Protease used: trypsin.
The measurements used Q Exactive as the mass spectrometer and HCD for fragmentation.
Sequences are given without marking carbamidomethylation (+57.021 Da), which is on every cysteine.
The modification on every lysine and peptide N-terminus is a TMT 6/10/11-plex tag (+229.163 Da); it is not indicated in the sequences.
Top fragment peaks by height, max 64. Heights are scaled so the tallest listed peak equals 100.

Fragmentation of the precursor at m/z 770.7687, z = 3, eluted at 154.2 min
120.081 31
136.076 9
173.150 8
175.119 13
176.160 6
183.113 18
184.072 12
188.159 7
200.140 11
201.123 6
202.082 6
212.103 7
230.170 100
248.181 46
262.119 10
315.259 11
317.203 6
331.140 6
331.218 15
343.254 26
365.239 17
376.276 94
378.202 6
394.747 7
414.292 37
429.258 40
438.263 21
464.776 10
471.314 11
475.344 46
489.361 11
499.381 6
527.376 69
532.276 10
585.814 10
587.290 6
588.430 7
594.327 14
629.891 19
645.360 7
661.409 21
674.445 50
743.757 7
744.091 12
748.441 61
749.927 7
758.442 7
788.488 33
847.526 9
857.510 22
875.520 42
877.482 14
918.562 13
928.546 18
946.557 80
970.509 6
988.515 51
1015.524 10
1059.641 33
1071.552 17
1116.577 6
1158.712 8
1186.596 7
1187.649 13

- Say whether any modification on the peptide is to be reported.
  Yes, the peptide is modified: oxidation on M10.

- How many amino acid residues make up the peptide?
  The peptide is 17 residues long.

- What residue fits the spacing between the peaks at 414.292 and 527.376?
  The match is leucine or isoleucine (L/I): gap 113.084, residue mass 113.084.

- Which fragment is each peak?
  y1+ at 376.276 | y2+ at 475.344 | y4+ at 661.409 | y5+ at 748.441 | y6+ at 877.482 | b1+ at 343.254 | b2+ at 414.292 | b3+ at 527.376 | b4+ at 674.445 | b5+ at 788.488 | b6+ at 875.520 | b7+ at 946.557 | b8+ at 1059.641 | b9+ at 1158.712 | y7-NH3+ at 988.515 | y9-CH4SO+ at 1187.649 | b6-H2O+ at 857.510 | b7-H2O+ at 928.546 | a1+ at 315.259 | a3+ at 499.381 | a6+ at 847.526 | a7+ at 918.562 | NS-H2O internal at 184.072 | NS internal at 202.082 | FN internal at 262.119 | immonium F at 120.081 | intact tag at 230.170

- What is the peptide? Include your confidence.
  LALFNSAIVM[Oxidation]QESGEVK
Match confidence: 0.90

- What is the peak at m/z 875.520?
  It is b6+ at m/z 875.520: the first 6 residues (LALFNS), charge 1+.

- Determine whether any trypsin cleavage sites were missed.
  There are none.

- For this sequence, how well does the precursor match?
  Taking 770.7642 as the calculated m/z, the error equals +5.9 ppm.